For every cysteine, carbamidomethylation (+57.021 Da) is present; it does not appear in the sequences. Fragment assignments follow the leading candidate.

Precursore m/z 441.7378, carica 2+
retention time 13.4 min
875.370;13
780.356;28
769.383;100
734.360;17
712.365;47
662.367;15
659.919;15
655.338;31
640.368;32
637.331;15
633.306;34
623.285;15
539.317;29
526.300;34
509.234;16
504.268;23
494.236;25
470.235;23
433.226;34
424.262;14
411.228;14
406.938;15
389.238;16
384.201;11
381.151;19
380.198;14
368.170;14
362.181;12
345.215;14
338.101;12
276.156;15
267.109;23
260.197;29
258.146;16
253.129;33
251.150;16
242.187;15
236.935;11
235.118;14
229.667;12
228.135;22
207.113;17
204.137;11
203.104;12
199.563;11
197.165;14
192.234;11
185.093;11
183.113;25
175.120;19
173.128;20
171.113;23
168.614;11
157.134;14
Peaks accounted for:
y2: 276.16
y3: 389.24
y4: 526.30
y5: 655.34
y6: 769.38
b2: 228.14
b4: 494.24
y2-18: 258.15
y5-18: 637.33
prec-17(2+): 433.23
int. NEH: 381.15
int. EHLE: 509.23
Putative peptide: LNEHLEK
Estimated confidence: confident, 99%
Could also be: none found
Mods: none | Calculated mass: 881.4607 Da | Intensity explained: 31% | Cleavages seen: 5 of 6 | Protein match: ATPase dynein-related AAA domain-containing protein (aq_2011, O67811) | Position in protein: 460-466 | Protein's organism: Aquifex aeolicus

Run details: Taxon: Aquifex aeolicus. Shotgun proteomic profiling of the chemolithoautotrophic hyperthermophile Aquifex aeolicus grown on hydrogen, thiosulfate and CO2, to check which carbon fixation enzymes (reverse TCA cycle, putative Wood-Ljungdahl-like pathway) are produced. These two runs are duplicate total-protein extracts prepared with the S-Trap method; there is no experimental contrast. Experimental condition: strain: VF5; material: cells; medium: SME mineral medium with thiosulfate under H2/CO2; time: late exponential phase; extract: total protein extract (5% SDS), S-Trap digestion. The protein sample was treated with trypsin for digestion. Note that the data were acquired on Q Exactive with HCD fragmentation.